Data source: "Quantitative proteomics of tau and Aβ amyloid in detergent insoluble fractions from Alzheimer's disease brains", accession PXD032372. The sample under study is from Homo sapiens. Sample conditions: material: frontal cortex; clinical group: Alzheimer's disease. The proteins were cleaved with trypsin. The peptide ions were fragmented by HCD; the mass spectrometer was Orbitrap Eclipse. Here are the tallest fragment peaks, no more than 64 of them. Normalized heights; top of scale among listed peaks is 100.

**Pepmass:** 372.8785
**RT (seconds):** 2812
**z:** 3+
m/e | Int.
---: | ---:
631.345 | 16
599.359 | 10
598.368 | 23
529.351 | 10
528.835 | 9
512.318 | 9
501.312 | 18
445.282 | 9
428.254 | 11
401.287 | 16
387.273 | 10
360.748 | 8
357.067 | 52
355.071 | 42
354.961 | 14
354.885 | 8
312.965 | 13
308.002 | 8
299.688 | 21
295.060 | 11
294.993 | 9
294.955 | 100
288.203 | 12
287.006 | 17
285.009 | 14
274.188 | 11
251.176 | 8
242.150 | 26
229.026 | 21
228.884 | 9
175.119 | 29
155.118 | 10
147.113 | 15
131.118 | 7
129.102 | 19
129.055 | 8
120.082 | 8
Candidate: KADLC[+57.0215]QLIR (confidence 90%)
Formula: C47H85N15O14S | Calculated monoisotopic mass: 1115.6121 Da | Precursor error: +1.4 ppm | Backbone bonds with an ion: 5 of 8 | Protein match: Protein mono-ADP-ribosyltransferase PARP4 (PARP4, Q9UKK3) | Location: 346-354 | Stretches of unproven order: K1-L4
Identified fragments: 175.119 [y1], 288.203 [y2], 401.287 [y3], 428.254 [b4], 512.318 [y4-NH3], 529.351 [y4]